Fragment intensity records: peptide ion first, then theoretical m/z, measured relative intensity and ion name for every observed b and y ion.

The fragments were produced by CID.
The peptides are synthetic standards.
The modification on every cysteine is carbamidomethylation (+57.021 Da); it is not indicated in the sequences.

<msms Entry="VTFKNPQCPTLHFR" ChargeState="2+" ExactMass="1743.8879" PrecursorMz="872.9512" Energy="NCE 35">
<msms>
<peak mass="322.187" rel="3" assignment="y2"/>
<peak mass="348.192" rel="1" assignment="b3"/>
<peak mass="408.224" rel="1" assignment="b7^2"/>
<peak mass="459.246" rel="6" assignment="y3"/>
<peak mass="465.734" rel="1" assignment="y7^2"/>
<peak mass="476.287" rel="4" assignment="b4"/>
<peak mass="488.239" rel="1" assignment="b8^2"/>
<peak mass="529.764" rel="1" assignment="y8^2"/>
<peak mass="572.330" rel="13" assignment="y4"/>
<peak mass="578.290" rel="3" assignment="y9^2"/>
<peak mass="587.290" rel="1" assignment="b10^2"/>
<peak mass="590.330" rel="22" assignment="b5"/>
<peak mass="635.311" rel="5" assignment="y10^2"/>
<peak mass="673.378" rel="2" assignment="y5"/>
<peak mass="687.382" rel="1" assignment="b6"/>
<peak mass="699.359" rel="10" assignment="y11^2"/>
<peak mass="712.361" rel="1" assignment="b12^2"/>
<peak mass="770.431" rel="20" assignment="y6"/>
<peak mass="772.893" rel="16" assignment="y12^2"/>
<peak mass="785.895" rel="1" assignment="b13^2"/>
<peak mass="815.441" rel="3" assignment="b7"/>
<peak mass="823.417" rel="4" assignment="y13^2"/>
<peak mass="930.461" rel="13" assignment="y7"/>
<peak mass="975.472" rel="7" assignment="b8"/>
<peak mass="1058.520" rel="4" assignment="y8"/>
<peak mass="1072.524" rel="1" assignment="b9"/>
<peak mass="1155.573" rel="100" assignment="y9"/>
<peak mass="1173.572" rel="1" assignment="b10"/>
<peak mass="1269.616" rel="43" assignment="y10"/>
<peak mass="1286.656" rel="4" assignment="b11"/>
<peak mass="1397.711" rel="1" assignment="y11"/>
<peak mass="1423.715" rel="3" assignment="b12"/>
<peak mass="1544.779" rel="1" assignment="y12"/>
<peak mass="1570.783" rel="3" assignment="b13"/>
</msms>
</msms>

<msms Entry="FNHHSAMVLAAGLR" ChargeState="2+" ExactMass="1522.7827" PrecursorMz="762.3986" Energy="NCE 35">
<msms>
<peak mass="262.119" rel="1" assignment="b2"/>
<peak mass="288.203" rel="1" assignment="y2"/>
<peak mass="345.224" rel="3" assignment="y3"/>
<peak mass="350.229" rel="1" assignment="y7^2"/>
<peak mass="399.178" rel="13" assignment="b3"/>
<peak mass="413.177" rel="1" assignment="b7^2"/>
<peak mass="416.262" rel="5" assignment="y4"/>
<peak mass="451.268" rel="1" assignment="y9^2"/>
<peak mass="462.711" rel="1" assignment="b8^2"/>
<peak mass="487.299" rel="10" assignment="y5"/>
<peak mass="519.253" rel="6" assignment="b9^2"/>
<peak mass="536.236" rel="12" assignment="b4"/>
<peak mass="554.771" rel="11" assignment="b10^2"/>
<peak mass="563.313" rel="19" assignment="y11^2"/>
<peak mass="590.290" rel="1" assignment="b11^2"/>
<peak mass="600.383" rel="14" assignment="y6"/>
<peak mass="618.801" rel="1" assignment="b12^2"/>
<peak mass="623.268" rel="25" assignment="b5"/>
<peak mass="631.843" rel="65" assignment="y12^2"/>
<peak mass="675.343" rel="1" assignment="b13^2"/>
<peak mass="688.864" rel="4" assignment="y13^2"/>
<peak mass="694.306" rel="11" assignment="b6"/>
<peak mass="699.451" rel="13" assignment="y7"/>
<peak mass="825.346" rel="5" assignment="b7"/>
<peak mass="830.492" rel="21" assignment="y8"/>
<peak mass="901.529" rel="37" assignment="y9"/>
<peak mass="924.414" rel="8" assignment="b8"/>
<peak mass="988.561" rel="100" assignment="y10"/>
<peak mass="1037.499" rel="7" assignment="b9"/>
<peak mass="1108.536" rel="7" assignment="b10"/>
<peak mass="1125.620" rel="68" assignment="y11"/>
<peak mass="1179.573" rel="4" assignment="b11"/>
<peak mass="1236.594" rel="1" assignment="b12"/>
<peak mass="1262.679" rel="3" assignment="y12"/>
<peak mass="1349.678" rel="2" assignment="b13"/>
<peak mass="1376.722" rel="1" assignment="y13"/>
</msms>
</msms>

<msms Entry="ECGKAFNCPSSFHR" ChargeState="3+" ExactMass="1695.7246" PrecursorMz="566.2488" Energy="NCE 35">
<msms>
<peak mass="175.119" rel="3" assignment="y1"/>
<peak mass="230.127" rel="1" assignment="y3^2"/>
<peak mass="238.102" rel="1" assignment="b4^2"/>
<peak mass="273.621" rel="2" assignment="b5^2"/>
<peak mass="273.643" rel="2" assignment="y4^2"/>
<peak mass="290.081" rel="2" assignment="b2"/>
<peak mass="312.178" rel="5" assignment="y2"/>
<peak mass="317.159" rel="1" assignment="y5^2"/>
<peak mass="347.102" rel="1" assignment="b3"/>
<peak mass="347.155" rel="1" assignment="b6^2"/>
<peak mass="365.685" rel="52" assignment="y6^2"/>
<peak mass="404.176" rel="25" assignment="b7^2"/>
<peak mass="445.701" rel="16" assignment="y7^2"/>
<peak mass="459.246" rel="12" assignment="y3"/>
<peak mass="475.197" rel="53" assignment="b4"/>
<peak mass="484.192" rel="5" assignment="b8^2"/>
<peak mass="502.722" rel="11" assignment="y8^2"/>
<peak mass="532.718" rel="1" assignment="b9^2"/>
<peak mass="546.234" rel="22" assignment="b5"/>
<peak mass="546.278" rel="22" assignment="y4"/>
<peak mass="576.234" rel="4" assignment="b10^2"/>
<peak mass="576.256" rel="4" assignment="y9^2"/>
<peak mass="611.775" rel="10" assignment="y10^2"/>
<peak mass="633.310" rel="19" assignment="y5"/>
<peak mass="693.284" rel="2" assignment="b12^2"/>
<peak mass="693.302" rel="2" assignment="b6"/>
<peak mass="704.333" rel="35" assignment="y12^2"/>
<peak mass="730.363" rel="100" assignment="y6"/>
<peak mass="761.814" rel="3" assignment="b13^2"/>
<peak mass="784.348" rel="2" assignment="y13^2"/>
<peak mass="807.345" rel="2" assignment="b7"/>
<peak mass="890.394" rel="4" assignment="y7"/>
<peak mass="967.376" rel="3" assignment="b8"/>
<peak mass="1004.437" rel="1" assignment="y8"/>
<peak mass="1151.461" rel="1" assignment="b10"/>
<peak mass="1151.505" rel="1" assignment="y9"/>
<peak mass="1222.542" rel="1" assignment="y10"/>
<peak mass="1238.493" rel="1" assignment="b11"/>
<peak mass="1350.637" rel="1" assignment="y11"/>
<peak mass="1385.561" rel="1" assignment="b12"/>
</msms>
</msms>

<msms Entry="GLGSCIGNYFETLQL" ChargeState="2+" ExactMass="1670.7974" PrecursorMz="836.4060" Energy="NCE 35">
<msms>
<peak mass="260.160" rel="16" assignment="y2"/>
<peak mass="315.166" rel="2" assignment="b4"/>
<peak mass="373.245" rel="8" assignment="y3"/>
<peak mass="474.292" rel="12" assignment="y4"/>
<peak mass="475.197" rel="8" assignment="b5"/>
<peak mass="588.281" rel="26" assignment="b6"/>
<peak mass="603.335" rel="17" assignment="y5"/>
<peak mass="645.302" rel="5" assignment="b7"/>
<peak mass="750.403" rel="34" assignment="y6"/>
<peak mass="759.345" rel="16" assignment="b8"/>
<peak mass="913.467" rel="17" assignment="y7"/>
<peak mass="922.409" rel="35" assignment="b9"/>
<peak mass="1027.510" rel="7" assignment="y8"/>
<peak mass="1069.477" rel="33" assignment="b10"/>
<peak mass="1084.531" rel="33" assignment="y9"/>
<peak mass="1197.615" rel="9" assignment="y10"/>
<peak mass="1198.520" rel="59" assignment="b11"/>
<peak mass="1299.567" rel="47" assignment="b12"/>
<peak mass="1357.646" rel="6" assignment="y11"/>
<peak mass="1412.651" rel="100" assignment="b13"/>
<peak mass="1444.678" rel="2" assignment="y12"/>
<peak mass="1540.710" rel="3" assignment="b14"/>
</msms>
</msms>

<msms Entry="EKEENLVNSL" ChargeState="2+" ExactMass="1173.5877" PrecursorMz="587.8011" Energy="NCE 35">
<msms>
<peak mass="219.134" rel="33" assignment="y2"/>
<peak mass="258.145" rel="3" assignment="b2"/>
<peak mass="333.177" rel="77" assignment="y3"/>
<peak mass="372.182" rel="2" assignment="b6^2"/>
<peak mass="387.187" rel="4" assignment="b3"/>
<peak mass="432.245" rel="47" assignment="y4"/>
<peak mass="478.738" rel="7" assignment="b8^2"/>
<peak mass="516.230" rel="14" assignment="b4"/>
<peak mass="522.254" rel="52" assignment="b9^2"/>
<peak mass="545.329" rel="35" assignment="y5"/>
<peak mass="630.273" rel="18" assignment="b5"/>
<peak mass="659.372" rel="22" assignment="y6"/>
<peak mass="743.357" rel="36" assignment="b6"/>
<peak mass="788.415" rel="5" assignment="y7"/>
<peak mass="842.425" rel="100" assignment="b7"/>
<peak mass="917.457" rel="15" assignment="y8"/>
<peak mass="956.468" rel="44" assignment="b8"/>
<peak mass="1043.500" rel="11" assignment="b9"/>
<peak mass="1045.552" rel="1" assignment="y9"/>
</msms>
</msms>

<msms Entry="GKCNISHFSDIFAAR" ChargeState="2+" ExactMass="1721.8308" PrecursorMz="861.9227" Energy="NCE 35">
<msms>
<peak mass="246.156" rel="1" assignment="y2"/>
<peak mass="317.193" rel="4" assignment="y3"/>
<peak mass="346.154" rel="2" assignment="b3"/>
<peak mass="390.206" rel="2" assignment="y7^2"/>
<peak mass="399.190" rel="1" assignment="b7^2"/>
<peak mass="460.197" rel="2" assignment="b4"/>
<peak mass="464.262" rel="10" assignment="y4"/>
<peak mass="516.240" rel="3" assignment="b9^2"/>
<peak mass="532.270" rel="2" assignment="y9^2"/>
<peak mass="573.281" rel="10" assignment="b5"/>
<peak mass="577.346" rel="53" assignment="y5"/>
<peak mass="630.296" rel="1" assignment="b11^2"/>
<peak mass="632.328" rel="4" assignment="y11^2"/>
<peak mass="660.313" rel="5" assignment="b6"/>
<peak mass="689.349" rel="4" assignment="y12^2"/>
<peak mass="692.373" rel="8" assignment="y6"/>
<peak mass="739.348" rel="8" assignment="b13^2"/>
<peak mass="769.364" rel="54" assignment="y13^2"/>
<peak mass="779.405" rel="34" assignment="y7"/>
<peak mass="797.372" rel="32" assignment="b7"/>
<peak mass="833.412" rel="31" assignment="y14^2"/>
<peak mass="926.473" rel="45" assignment="y8"/>
<peak mass="944.441" rel="16" assignment="b8"/>
<peak mass="1031.473" rel="11" assignment="b9"/>
<peak mass="1063.532" rel="41" assignment="y9"/>
<peak mass="1146.500" rel="42" assignment="b10"/>
<peak mass="1150.564" rel="100" assignment="y10"/>
<peak mass="1259.584" rel="11" assignment="b11"/>
<peak mass="1263.648" rel="12" assignment="y11"/>
<peak mass="1377.691" rel="13" assignment="y12"/>
<peak mass="1406.652" rel="7" assignment="b12"/>
<peak mass="1477.689" rel="5" assignment="b13"/>
<peak mass="1537.722" rel="2" assignment="y13"/>
<peak mass="1548.726" rel="9" assignment="b14"/>
</msms>
</msms>

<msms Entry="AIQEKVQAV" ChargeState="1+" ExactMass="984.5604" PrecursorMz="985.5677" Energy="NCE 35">
<msms>
<peak mass="313.187" rel="3" assignment="b3"/>
<peak mass="317.182" rel="1" assignment="y3"/>
<peak mass="416.250" rel="1" assignment="y4"/>
<peak mass="442.230" rel="13" assignment="b4"/>
<peak mass="544.345" rel="8" assignment="y5"/>
<peak mass="570.325" rel="16" assignment="b5"/>
<peak mass="669.393" rel="75" assignment="b6"/>
<peak mass="673.388" rel="7" assignment="y6"/>
<peak mass="797.452" rel="54" assignment="b7"/>
<peak mass="801.446" rel="5" assignment="y7"/>
<peak mass="868.489" rel="100" assignment="b8"/>
<peak mass="914.531" rel="1" assignment="y8"/>
</msms>
</msms>

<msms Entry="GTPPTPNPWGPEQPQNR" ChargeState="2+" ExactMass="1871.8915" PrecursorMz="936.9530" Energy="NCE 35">
<msms>
<peak mass="353.182" rel="1" assignment="b4"/>
<peak mass="417.220" rel="1" assignment="y3"/>
<peak mass="454.230" rel="1" assignment="b5"/>
<peak mass="463.228" rel="1" assignment="y8^2"/>
<peak mass="514.273" rel="4" assignment="y4"/>
<peak mass="551.282" rel="1" assignment="b6"/>
<peak mass="556.268" rel="1" assignment="y9^2"/>
<peak mass="604.794" rel="1" assignment="y10^2"/>
<peak mass="642.332" rel="2" assignment="y5"/>
<peak mass="665.325" rel="2" assignment="b7"/>
<peak mass="710.342" rel="4" assignment="y12^2"/>
<peak mass="760.866" rel="1" assignment="y13^2"/>
<peak mass="762.378" rel="1" assignment="b8"/>
<peak mass="771.374" rel="1" assignment="y6"/>
<peak mass="809.392" rel="1" assignment="y14^2"/>
<peak mass="857.918" rel="100" assignment="y15^2"/>
<peak mass="868.427" rel="2" assignment="y7"/>
<peak mass="908.442" rel="1" assignment="y16^2"/>
<peak mass="925.449" rel="4" assignment="y8"/>
<peak mass="948.457" rel="1" assignment="b9"/>
<peak mass="1005.479" rel="1" assignment="b10"/>
<peak mass="1102.532" rel="1" assignment="b11"/>
<peak mass="1111.528" rel="1" assignment="y9"/>
<peak mass="1208.581" rel="5" assignment="y10"/>
<peak mass="1231.574" rel="1" assignment="b12"/>
<peak mass="1322.624" rel="1" assignment="y11"/>
<peak mass="1359.633" rel="2" assignment="b13"/>
<peak mass="1419.676" rel="3" assignment="y12"/>
<peak mass="1456.686" rel="1" assignment="b14"/>
<peak mass="1520.724" rel="1" assignment="y13"/>
<peak mass="1584.744" rel="1" assignment="b15"/>
<peak mass="1617.777" rel="1" assignment="y14"/>
<peak mass="1698.787" rel="1" assignment="b16"/>
<peak mass="1714.830" rel="1" assignment="y15"/>
</msms>
</msms>

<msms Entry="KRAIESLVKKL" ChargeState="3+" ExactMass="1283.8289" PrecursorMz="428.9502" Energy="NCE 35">
<msms>
<peak mass="132.102" rel="7" assignment="y1"/>
<peak mass="143.105" rel="1" assignment="b2^2"/>
<peak mass="178.624" rel="1" assignment="b3^2"/>
<peak mass="235.166" rel="3" assignment="b4^2"/>
<peak mass="244.184" rel="6" assignment="y4^2"/>
<peak mass="260.197" rel="26" assignment="y2"/>
<peak mass="300.726" rel="22" assignment="y5^2"/>
<peak mass="343.203" rel="7" assignment="b6^2"/>
<peak mass="344.242" rel="98" assignment="y6^2"/>
<peak mass="356.240" rel="11" assignment="b3"/>
<peak mass="388.292" rel="21" assignment="y3"/>
<peak mass="399.745" rel="27" assignment="b7^2"/>
<peak mass="408.763" rel="7" assignment="y7^2"/>
<peak mass="449.279" rel="9" assignment="b8^2"/>
<peak mass="465.305" rel="1" assignment="y8^2"/>
<peak mass="469.325" rel="10" assignment="b4"/>
<peak mass="487.360" rel="49" assignment="y4"/>
<peak mass="500.824" rel="7" assignment="y9^2"/>
<peak mass="513.327" rel="42" assignment="b9^2"/>
<peak mass="577.374" rel="100" assignment="b10^2"/>
<peak mass="578.874" rel="26" assignment="y10^2"/>
<peak mass="598.367" rel="50" assignment="b5"/>
<peak mass="600.444" rel="9" assignment="y5"/>
<peak mass="685.399" rel="3" assignment="b6"/>
<peak mass="687.476" rel="18" assignment="y6"/>
<peak mass="798.483" rel="7" assignment="b7"/>
<peak mass="816.519" rel="2" assignment="y7"/>
<peak mass="897.552" rel="17" assignment="b8"/>
<peak mass="1025.647" rel="2" assignment="b9"/>
</msms>
</msms>

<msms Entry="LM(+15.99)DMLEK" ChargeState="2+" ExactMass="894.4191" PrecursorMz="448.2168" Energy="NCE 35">
<msms>
<peak mass="147.113" rel="35" assignment="y1"/>
<peak mass="261.127" rel="14" assignment="b2"/>
<peak mass="276.155" rel="6" assignment="y2"/>
<peak mass="318.157" rel="3" assignment="y5^2"/>
<peak mass="376.154" rel="16" assignment="b3"/>
<peak mass="391.675" rel="12" assignment="y6^2"/>
<peak mass="507.194" rel="7" assignment="b4"/>
<peak mass="520.280" rel="6" assignment="y4"/>
<peak mass="620.278" rel="9" assignment="b5"/>
<peak mass="635.307" rel="100" assignment="y5"/>
<peak mass="749.321" rel="59" assignment="b6"/>
<peak mass="782.342" rel="14" assignment="y6"/>
</msms>
</msms>

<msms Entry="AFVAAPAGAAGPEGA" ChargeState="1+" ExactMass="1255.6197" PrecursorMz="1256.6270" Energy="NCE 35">
<msms>
<peak mass="373.172" rel="1" assignment="y4"/>
<peak mass="389.218" rel="1" assignment="b4"/>
<peak mass="430.193" rel="4" assignment="y5"/>
<peak mass="460.255" rel="1" assignment="b5"/>
<peak mass="501.230" rel="2" assignment="y6"/>
<peak mass="557.308" rel="1" assignment="b6"/>
<peak mass="572.267" rel="2" assignment="y7"/>
<peak mass="628.345" rel="1" assignment="b7"/>
<peak mass="629.289" rel="8" assignment="y8"/>
<peak mass="685.367" rel="6" assignment="b8"/>
<peak mass="700.326" rel="1" assignment="y9"/>
<peak mass="756.404" rel="24" assignment="b9"/>
<peak mass="797.379" rel="100" assignment="y10"/>
<peak mass="827.441" rel="34" assignment="b10"/>
<peak mass="868.416" rel="32" assignment="y11"/>
<peak mass="884.462" rel="25" assignment="b11"/>
<peak mass="939.453" rel="14" assignment="y12"/>
<peak mass="981.515" rel="2" assignment="b12"/>
<peak mass="1038.521" rel="5" assignment="y13"/>
<peak mass="1110.558" rel="17" assignment="b13"/>
<peak mass="1167.579" rel="17" assignment="b14"/>
<peak mass="1185.590" rel="2" assignment="y14"/>
</msms>
</msms>

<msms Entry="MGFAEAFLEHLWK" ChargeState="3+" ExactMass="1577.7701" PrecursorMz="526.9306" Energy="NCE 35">
<msms>
<peak mass="189.069" rel="3" assignment="b2"/>
<peak mass="292.171" rel="1" assignment="y4^2"/>
<peak mass="333.192" rel="2" assignment="y2"/>
<peak mass="336.138" rel="4" assignment="b3"/>
<peak mass="356.692" rel="1" assignment="y5^2"/>
<peak mass="407.175" rel="1" assignment="b4"/>
<peak mass="413.235" rel="3" assignment="y6^2"/>
<peak mass="446.276" rel="1" assignment="y3"/>
<peak mass="486.769" rel="2" assignment="y7^2"/>
<peak mass="522.287" rel="1" assignment="y8^2"/>
<peak mass="536.217" rel="1" assignment="b5"/>
<peak mass="567.258" rel="1" assignment="b10^2"/>
<peak mass="583.335" rel="2" assignment="y4"/>
<peak mass="586.809" rel="6" assignment="y9^2"/>
<peak mass="607.254" rel="1" assignment="b6"/>
<peak mass="622.327" rel="11" assignment="y10^2"/>
<peak mass="623.800" rel="1" assignment="b11^2"/>
<peak mass="695.861" rel="17" assignment="y11^2"/>
<peak mass="712.378" rel="2" assignment="y5"/>
<peak mass="716.840" rel="1" assignment="b12^2"/>
<peak mass="724.372" rel="100" assignment="y12^2"/>
<peak mass="754.323" rel="1" assignment="b7"/>
<peak mass="825.462" rel="2" assignment="y6"/>
<peak mass="867.407" rel="1" assignment="b8"/>
<peak mass="972.530" rel="1" assignment="y7"/>
<peak mass="996.450" rel="1" assignment="b9"/>
<peak mass="1043.567" rel="1" assignment="y8"/>
<peak mass="1133.508" rel="1" assignment="b10"/>
<peak mass="1172.610" rel="1" assignment="y9"/>
<peak mass="1243.647" rel="1" assignment="y10"/>
<peak mass="1246.593" rel="1" assignment="b11"/>
</msms>
</msms>